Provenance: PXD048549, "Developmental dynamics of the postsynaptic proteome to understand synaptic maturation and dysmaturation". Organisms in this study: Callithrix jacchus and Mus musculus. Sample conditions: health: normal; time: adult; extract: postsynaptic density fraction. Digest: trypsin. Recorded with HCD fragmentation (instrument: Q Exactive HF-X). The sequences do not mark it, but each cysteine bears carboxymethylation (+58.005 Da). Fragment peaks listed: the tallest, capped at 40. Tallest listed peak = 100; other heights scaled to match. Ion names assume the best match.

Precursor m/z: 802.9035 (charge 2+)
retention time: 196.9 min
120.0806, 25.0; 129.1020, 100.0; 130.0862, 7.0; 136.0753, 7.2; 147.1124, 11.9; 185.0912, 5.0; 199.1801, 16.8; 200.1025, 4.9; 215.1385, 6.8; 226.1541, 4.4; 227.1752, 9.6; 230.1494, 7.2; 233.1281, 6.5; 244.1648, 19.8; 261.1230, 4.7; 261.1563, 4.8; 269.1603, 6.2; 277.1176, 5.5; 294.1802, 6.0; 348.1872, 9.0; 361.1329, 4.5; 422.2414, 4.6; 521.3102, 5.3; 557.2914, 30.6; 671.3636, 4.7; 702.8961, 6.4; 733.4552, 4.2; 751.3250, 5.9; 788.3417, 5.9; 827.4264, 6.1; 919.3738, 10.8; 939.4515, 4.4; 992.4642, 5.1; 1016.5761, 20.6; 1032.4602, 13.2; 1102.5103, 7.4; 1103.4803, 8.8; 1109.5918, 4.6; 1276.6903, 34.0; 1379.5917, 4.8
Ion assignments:
  147.1124 y1
  261.1563 y2
  348.1872 y3
  751.3250 y6
  992.4642 y8
  227.1752 b2
  129.1020 y1-H2O
  130.0862 y1-NH3
  1102.5103 y9-H2O
  199.1801 a2
Peptide: LLEEQLQCEISNK - fairly confident, 90%
Mods: only the fixed ones
Molecular formula: C67H113N17O26S
Calculated monoisotopic mass: 1603.7763 Da
Error: +10.0 ppm
Share of listed intensity explained: 39%
From protein: Kinectin 1 (KTN1, A0A2R8MHR7)
Position in protein: 684-696
Organism: Callithrix jacchus
Observed mass: 1603.792 Da
Order taken from the database: E3-Q5, L6-Q7, C8-I10